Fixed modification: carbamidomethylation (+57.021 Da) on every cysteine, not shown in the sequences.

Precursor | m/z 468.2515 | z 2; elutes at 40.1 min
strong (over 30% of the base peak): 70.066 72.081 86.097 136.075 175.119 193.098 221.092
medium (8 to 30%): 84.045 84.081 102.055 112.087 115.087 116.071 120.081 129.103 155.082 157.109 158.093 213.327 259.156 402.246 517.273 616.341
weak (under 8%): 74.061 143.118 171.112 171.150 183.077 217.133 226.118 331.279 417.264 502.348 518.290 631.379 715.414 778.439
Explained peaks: imm. V 72.081 | imm. R-NH3 112.087 | imm. Y 136.075 | AV-CO internal 143.118 | y_1-H2O 157.109 | y_1-NH3 158.093 | AV internal 171.112 | y_1 175.119 | a_2 193.098 | b_2 221.092 | y_4 402.246 | y_5 517.273 | y_6 616.341 | y_7 715.414
Sequence: GYVVDGAVR
Assignment confidence: confident
Not ruled out: -
Modified residues: none; Monoisotopic mass: 934.4872 Da; Matched intensity: 54%; Bonds covered: 5 of 8; Measured neutral mass: 934.488 Da; Order not fixed by the main ion series: G1-Y2, G6-V8

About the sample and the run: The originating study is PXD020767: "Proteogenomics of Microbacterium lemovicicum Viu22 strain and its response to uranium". The biological material was derived from Microbacterium sp. LEw-1055. Experimental condition: strain: Viu22. Protein digestion was performed with trypsin. Spectra were acquired on Q Exactive HF.